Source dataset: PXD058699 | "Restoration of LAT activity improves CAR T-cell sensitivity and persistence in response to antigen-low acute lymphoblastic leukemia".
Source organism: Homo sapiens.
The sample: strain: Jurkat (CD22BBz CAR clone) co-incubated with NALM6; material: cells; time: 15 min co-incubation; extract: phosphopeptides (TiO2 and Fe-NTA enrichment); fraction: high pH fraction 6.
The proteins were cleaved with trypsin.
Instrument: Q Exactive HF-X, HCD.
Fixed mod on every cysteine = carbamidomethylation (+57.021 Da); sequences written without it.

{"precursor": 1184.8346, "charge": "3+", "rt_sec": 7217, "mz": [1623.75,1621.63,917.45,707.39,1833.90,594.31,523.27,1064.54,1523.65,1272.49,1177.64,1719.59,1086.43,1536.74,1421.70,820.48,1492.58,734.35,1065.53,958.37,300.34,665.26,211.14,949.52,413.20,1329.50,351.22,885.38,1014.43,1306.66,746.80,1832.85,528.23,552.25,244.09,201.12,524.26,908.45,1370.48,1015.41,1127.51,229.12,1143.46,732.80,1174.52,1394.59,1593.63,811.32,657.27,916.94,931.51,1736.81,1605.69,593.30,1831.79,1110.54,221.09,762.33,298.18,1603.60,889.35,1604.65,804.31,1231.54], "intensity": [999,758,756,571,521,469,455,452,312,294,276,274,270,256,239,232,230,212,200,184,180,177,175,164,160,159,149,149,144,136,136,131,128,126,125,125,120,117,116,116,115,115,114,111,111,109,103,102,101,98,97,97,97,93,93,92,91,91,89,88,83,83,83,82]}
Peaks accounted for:
351.22 → y3
523.27 → y5
594.31 → y6
707.39 → y7
820.48 → y8
949.52 → y9
1064.54 → y10
1177.64 → y11
1306.66 → y12
1421.70 → y13
1536.74 → y14
1623.75 → y15
1833.90 → y17
917.45 → y17++
229.12 → b2
552.25 → b5
889.35 → b8
1370.48 → b13
1719.59 → b16
931.51 → y9-H2O
524.26 → y10-NH3++
908.45 → y17-H2O++
734.35 → b7-H3PO4
958.37 → b9-H3PO4
1015.41 → b10-H3PO4
1086.43 → b11-H3PO4
1143.46 → b12-H3PO4
1272.49 → b13-H3PO4
1329.50 → b14-H3PO4
665.26 → b14-H3PO4++
1492.58 → b15-H3PO4
746.80 → b15-H3PO4++
1621.63 → b16-H3PO4
811.32 → b16-H3PO4++
201.12 → a2
211.14 → int. PI
221.09 → int. GY
244.09 → int. GEG
298.18 → int. PIS
413.20 → int. PISD
528.23 → int. PISDD
Best match: LDDAHS[Phospho]LGS[Phospho]GAGEGYEPISDDELDEILAGDAEK[Label:2H(4)]
ID confidence: 99%
Modified residues: phosphorylation on S6, phosphorylation on S9 and a SILAC label on K33
Theoretical neutral mass: 3551.4692 Da
Share of listed intensity explained: 79%
Cleavages seen: 17 of 32
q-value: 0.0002
From protein: Zinc finger CCCH domain-containing protein 13 (ZC3H13, Q5T200)